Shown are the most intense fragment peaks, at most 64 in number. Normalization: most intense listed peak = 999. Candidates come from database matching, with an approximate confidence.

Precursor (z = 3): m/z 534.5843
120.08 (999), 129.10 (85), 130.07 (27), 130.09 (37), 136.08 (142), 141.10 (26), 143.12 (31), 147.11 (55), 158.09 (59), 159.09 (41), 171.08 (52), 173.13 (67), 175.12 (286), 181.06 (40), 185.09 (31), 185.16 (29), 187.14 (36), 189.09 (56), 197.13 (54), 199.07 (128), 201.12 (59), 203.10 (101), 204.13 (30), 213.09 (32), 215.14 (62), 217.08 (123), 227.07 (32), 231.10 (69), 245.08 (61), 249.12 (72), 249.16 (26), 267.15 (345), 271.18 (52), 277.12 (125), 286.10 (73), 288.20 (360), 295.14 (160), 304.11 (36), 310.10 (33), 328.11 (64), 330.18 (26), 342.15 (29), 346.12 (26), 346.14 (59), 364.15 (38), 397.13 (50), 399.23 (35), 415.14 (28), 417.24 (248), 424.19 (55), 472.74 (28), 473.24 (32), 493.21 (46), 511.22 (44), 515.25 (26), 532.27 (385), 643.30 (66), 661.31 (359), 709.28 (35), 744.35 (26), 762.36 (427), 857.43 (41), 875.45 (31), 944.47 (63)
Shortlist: {"FFESESLTEDELR": "very strong, 99%"}
Monoisotopic mass: 1600.7257 Da | Precursor error: +3.4 ppm | Bond coverage: 10 of 12
Peak annotations:
120.08 999 Imm-F
129.10 85 none
130.07 27 none
130.09 37 none
136.08 142 none
141.10 26 none
143.12 31 none
147.11 55 none
158.09 59 y1-17
159.09 41 none
171.08 52 none
173.13 67 internal-SL-28
175.12 286 y1
181.06 40 none
185.09 31 none
185.16 29 none
187.14 36 internal-LT-28
189.09 56 internal-ES-28
197.13 54 internal-LT-18
199.07 128 internal-ES-18
201.12 59 internal-SL
203.10 101 internal-TE-28
204.13 30 none
213.09 32 internal-TE-18
215.14 62 internal-LT
217.08 123 internal-ES
227.07 32 internal-ED-18
231.10 69 internal-TE
245.08 61 internal-ED
249.12 72 internal-FE-28
249.16 26 none
267.15 345 a2
271.18 52 y2-17
277.12 125 internal-FE
286.10 73 internal-SES-18
288.20 360 y2
295.14 160 b2
304.11 36 internal-SES
310.10 33 none
328.11 64 none
330.18 26 none
342.15 29 none
346.12 26 none
346.14 59 internal-FES-18
364.15 38 internal-FES
397.13 50 none
399.23 35 y3-18
415.14 28 none
417.24 248 y3
424.19 55 b3
472.74 28 y8-18^2
473.24 32 y8-18^2 iso1
493.21 46 b4-18
511.22 44 b4
515.25 26 y4-17
532.27 385 y4
643.30 66 y5-18
661.31 359 y5
709.28 35 b6-18
744.35 26 y6-18
762.36 427 y6
857.43 41 y7-18
875.45 31 y7
944.47 63 y8-18

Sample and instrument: Enzyme used for proteolysis: trypsin. Acquisition: HCD on Q Exactive.